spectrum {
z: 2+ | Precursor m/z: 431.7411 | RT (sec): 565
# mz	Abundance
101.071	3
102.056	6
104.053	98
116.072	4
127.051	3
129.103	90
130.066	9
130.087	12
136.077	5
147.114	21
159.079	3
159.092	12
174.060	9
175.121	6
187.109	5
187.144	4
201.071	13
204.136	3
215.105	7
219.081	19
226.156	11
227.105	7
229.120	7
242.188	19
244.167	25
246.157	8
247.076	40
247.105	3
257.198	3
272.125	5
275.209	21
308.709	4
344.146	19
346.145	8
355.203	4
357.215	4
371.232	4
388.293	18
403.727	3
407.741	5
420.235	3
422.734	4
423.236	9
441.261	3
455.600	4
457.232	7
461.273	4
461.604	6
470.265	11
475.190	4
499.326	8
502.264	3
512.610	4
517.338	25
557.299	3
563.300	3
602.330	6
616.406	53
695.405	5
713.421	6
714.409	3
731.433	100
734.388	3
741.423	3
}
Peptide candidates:
- MDVELKK, secure
Modifications: none | Precursor mass error: +5.4 ppm | Matched intensity: 74% | Cleavages seen: 6 of 6 | Observed mass: 861.468 Da | Residues whose order the peaks leave open: none
Ion assignments: 731.433 (y6), 104.053 (imm M), 129.103 (y1-H2O), 616.406 (y5), 247.076 (b2), 517.338 (y4), 275.209 (y2), 147.114 (y1), 344.146 (internal DVE), 242.188 (internal LK), 219.081 (a2), 388.293 (y3), 130.087 (y1-NH3), 499.326 (y4-H2O), 346.145 (b3), 215.105 (internal DV), 457.232 (internal DVEL), 229.120 (internal VE), 102.056 (imm E), 713.421 (y6-H2O), 187.109 (internal DV-CO), 371.232 (internal ELK), 308.709 (y5++), 422.734 (p-H2O++), 357.215 (y6-H2O++), 475.190 (b4), 257.198 (y2-H2O), 714.409 (y6-NH3)

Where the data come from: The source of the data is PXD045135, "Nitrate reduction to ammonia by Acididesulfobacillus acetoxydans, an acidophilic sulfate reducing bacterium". Organism(s): Acididesulfobacillus acetoxydans. Sample details: strain: DSM 29876; material: cells; medium: anoxic basal medium with glycerol and yeast extract; time: mid-exponential phase; treatment: sulfate as electron acceptor (20 mM sulfate). Proteins were subjected to digestion with trypsin. The instrument was Orbitrap Exploris 480, and the fragmentation method was HCD.